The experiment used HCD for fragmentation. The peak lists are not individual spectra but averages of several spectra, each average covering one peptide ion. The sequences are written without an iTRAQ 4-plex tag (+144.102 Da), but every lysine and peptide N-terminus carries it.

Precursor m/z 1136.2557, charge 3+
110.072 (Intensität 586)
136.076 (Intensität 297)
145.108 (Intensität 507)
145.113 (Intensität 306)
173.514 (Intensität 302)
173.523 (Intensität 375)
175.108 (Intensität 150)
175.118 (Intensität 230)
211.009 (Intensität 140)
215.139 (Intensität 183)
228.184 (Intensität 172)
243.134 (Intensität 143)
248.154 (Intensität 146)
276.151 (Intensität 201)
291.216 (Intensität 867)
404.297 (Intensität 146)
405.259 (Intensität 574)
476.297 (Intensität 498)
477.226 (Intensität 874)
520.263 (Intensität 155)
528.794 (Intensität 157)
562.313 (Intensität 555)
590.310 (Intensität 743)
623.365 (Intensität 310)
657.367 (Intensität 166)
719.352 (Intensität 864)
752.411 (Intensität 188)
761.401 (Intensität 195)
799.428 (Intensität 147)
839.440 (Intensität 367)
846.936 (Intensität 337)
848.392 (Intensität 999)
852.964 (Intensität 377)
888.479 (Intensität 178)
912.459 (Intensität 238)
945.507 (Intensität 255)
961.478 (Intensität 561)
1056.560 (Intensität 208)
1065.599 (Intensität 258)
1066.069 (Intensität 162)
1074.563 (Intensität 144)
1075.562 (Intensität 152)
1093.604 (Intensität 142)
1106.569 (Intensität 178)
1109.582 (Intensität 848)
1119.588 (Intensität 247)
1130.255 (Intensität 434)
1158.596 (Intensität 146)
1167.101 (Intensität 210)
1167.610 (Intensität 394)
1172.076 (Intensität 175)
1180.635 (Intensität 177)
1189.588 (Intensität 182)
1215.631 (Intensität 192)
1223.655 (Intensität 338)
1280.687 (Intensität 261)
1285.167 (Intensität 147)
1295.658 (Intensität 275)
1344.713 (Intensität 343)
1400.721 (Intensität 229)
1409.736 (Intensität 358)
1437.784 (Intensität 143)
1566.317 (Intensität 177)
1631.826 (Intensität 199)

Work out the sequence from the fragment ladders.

In neutral form, the 3+ precursor at m/z 1136.2557 has a mass of 3405.745 Da.

y fragments, read from the C-terminus, starting with one water and one proton (19.018):
y1 291.216: +272.198 = K(+144.10)
y2 405.259: +114.043 = N
y3 476.297: +71.038 = A
y4 623.365: +147.068 = F
y5 752.411: +129.046 = E
y6 839.440: +87.029 = S
y8 1065.599: +226.159 = perhaps L/I + L/I
y9 1180.635: +115.036 = D
y10 1295.658: +115.023 = D
Mass difference, last y ion to MH+: 2111.09 = a gap, left open

b ladder (N-terminus first), start = proton (1.007):
b1 276.151: +275.144 = M with the terminal +144.10
b3 477.226: +201.075 = perhaps N + S (order unknown)
b4 590.310: +113.084 = L/I
b5 719.352: +129.042 = E
b6 848.392: +129.040 = E
b7 961.478: +113.086 = L/I
b8 1074.563: +113.085 = L/I
b9 1189.588: +115.025 = D

From b 1189.588, y 1295.658 and the neutral mass: 922.51 = a gap, left open

These singly charged ions give only part of the sequence: M<201.075>LEELLD<922.51>DD<226.159>SEFANK. L stands for leucine or isoleucine, which have the same mass.

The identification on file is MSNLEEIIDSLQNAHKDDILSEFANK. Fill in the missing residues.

SN weighs 201.075, for the gap of 201.075.
SLQNAHK(+144.10) weighs 922.511, for the gap of 922.51.
IL weighs 226.168, for the gap of 226.159.
The peptide's calculated mass is 3405.745 Da.

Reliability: firm, 99%
Peak labels: 110.072 (imm H), 145.108 (whole tag), 215.139 (internal LE-CO), 243.134 (internal LE), 248.154 (a(1)), 276.151 (b(1)), 291.216 (y(1)), 405.259 (y(2)), 476.297 (y(3)), 477.226 (b(3)), 562.313 (a(4)), 590.310 (b(4)), 623.365 (y(4)), 719.352 (b(5)), 752.411 (y(5)), 839.440 (y(6)), 848.392 (b(6)), 852.964 (y(12)++), 888.479 (y(13)++), 945.507 (y(14)++), 961.478 (b(7)), 1056.560 (b(16)++), 1065.599 (y(8)), 1066.069 (y(16)++), 1074.563 (b(8)), 1075.562 (b(8) iso1), 1109.582 (y(17)++), 1130.255 (precursor-H2O+++), 1158.596 (y(18)-NH3++), 1167.101 (y(18)++), 1167.610 (y(18)++ iso1), 1180.635 (y(9)), 1189.588 (b(9)), 1223.655 (y(19)++), 1295.658 (y(10)), 1344.713 (y(21)++), 1400.721 (y(22)-NH3++), 1566.317 (y(25)++), 1631.826 (b(13))